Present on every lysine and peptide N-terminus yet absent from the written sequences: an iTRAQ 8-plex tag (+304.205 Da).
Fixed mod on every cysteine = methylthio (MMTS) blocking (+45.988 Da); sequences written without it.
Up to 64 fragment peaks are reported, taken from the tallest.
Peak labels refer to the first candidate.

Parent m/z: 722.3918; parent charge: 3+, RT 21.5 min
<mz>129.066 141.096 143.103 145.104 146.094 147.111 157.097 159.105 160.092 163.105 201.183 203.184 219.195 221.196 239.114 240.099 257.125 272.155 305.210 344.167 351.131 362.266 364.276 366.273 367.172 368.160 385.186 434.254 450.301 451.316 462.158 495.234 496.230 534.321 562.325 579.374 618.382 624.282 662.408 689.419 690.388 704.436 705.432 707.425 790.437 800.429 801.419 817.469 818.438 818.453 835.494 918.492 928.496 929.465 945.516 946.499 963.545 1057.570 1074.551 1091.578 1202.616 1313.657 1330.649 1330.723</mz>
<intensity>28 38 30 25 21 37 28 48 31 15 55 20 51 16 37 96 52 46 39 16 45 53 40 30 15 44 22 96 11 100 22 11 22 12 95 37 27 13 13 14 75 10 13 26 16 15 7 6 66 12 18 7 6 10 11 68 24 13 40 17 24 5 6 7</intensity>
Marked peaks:
| m/z | ion |
|---|---|
| 451.32 | y1 |
| 434.25 | b1 |
| 562.33 | b2 |
| 946.50 | b5 |
| 818.44 | b4 |
| 1074.55 | b6 |
| 305.21 | tag ion |
| 579.37 | y2 |
| 707.43 | y3 |
| 1202.62 | b7 |
| 963.55 | y5 |
| 835.49 | y4 |
| 790.44 | a4 |
| 800.43 | b4-18 |
| 689.42 | y3-18 |
| 534.32 | a2 |
| 818.45 | y4-17 |
| 929.47 | b5-17 |
| 918.49 | a5 |
| 801.42 | b4-17 |
| 1330.72 | y8-17 |
| 1330.65 | b8 |
| 928.50 | b5-18 |
| 1313.66 | b8-17 |
Call: EQQQQQQQQQQK - firm
Modified residues: only the fixed ones | Chemical formula: C75[13C]14H149N29[15N]2O31 | Intensity explained: 38% | Backbone bonds with an ion: 10 of 11 | Measured neutral mass: 2164.154 Da | Order not fixed by the main ion series: none

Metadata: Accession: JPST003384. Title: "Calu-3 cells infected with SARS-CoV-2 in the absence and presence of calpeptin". Sampled organism(s): Homo sapiens. Proteins were digested with trypsin. Spectrometer: TripleTOF 5600.